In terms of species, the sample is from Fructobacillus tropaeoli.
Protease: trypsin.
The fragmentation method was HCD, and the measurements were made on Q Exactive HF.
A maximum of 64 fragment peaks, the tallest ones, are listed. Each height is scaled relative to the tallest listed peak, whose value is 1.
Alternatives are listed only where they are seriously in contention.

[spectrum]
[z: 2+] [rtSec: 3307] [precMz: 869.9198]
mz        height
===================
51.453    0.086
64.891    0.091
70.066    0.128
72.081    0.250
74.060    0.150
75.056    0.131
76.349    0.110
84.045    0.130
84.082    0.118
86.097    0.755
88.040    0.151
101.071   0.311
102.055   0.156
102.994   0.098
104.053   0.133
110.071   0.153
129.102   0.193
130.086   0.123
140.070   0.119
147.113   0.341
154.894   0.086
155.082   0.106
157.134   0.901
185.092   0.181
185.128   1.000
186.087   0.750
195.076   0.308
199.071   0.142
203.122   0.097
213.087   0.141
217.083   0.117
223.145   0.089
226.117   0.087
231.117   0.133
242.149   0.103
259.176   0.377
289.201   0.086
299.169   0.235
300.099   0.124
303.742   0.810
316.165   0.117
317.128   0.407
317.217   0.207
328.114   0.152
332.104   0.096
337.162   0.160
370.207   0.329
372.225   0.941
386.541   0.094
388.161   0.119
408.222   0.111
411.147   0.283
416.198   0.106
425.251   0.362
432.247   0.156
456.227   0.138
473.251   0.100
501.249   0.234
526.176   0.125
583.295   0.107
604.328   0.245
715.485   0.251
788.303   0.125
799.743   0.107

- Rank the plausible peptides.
  ALGQMVSGFEDTADGIK
Conf.: 99%

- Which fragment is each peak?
  147.113 y1
317.217 y3
432.247 y4
604.328 y6
185.128 b2
242.149 b3
370.207 b4
501.249 b5
129.102 y1-H2O
130.086 y1-NH3
583.295 b6-NH3
157.134 a2
473.251 a5
299.169 int(LGQ)
317.128 int(GQM)
416.198 int(GQMV)
72.081 imm. V
74.060 imm. T
84.045 imm. E-H2O
84.082 imm. K-NH3
86.097 imm. L/I
88.040 imm. D
101.071 imm. Q
102.055 imm. E
104.053 imm. M

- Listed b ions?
  b2, b3, b4 and b5.

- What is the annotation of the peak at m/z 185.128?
  Ion: b2. m/z: 185.128. Corresponds to the first 2 residues (AL), charge 1+.

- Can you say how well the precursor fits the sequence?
  +0.4 ppm, based on a calculated m/z of 869.9195.

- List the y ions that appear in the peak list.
  y1, y3, y4 and y6.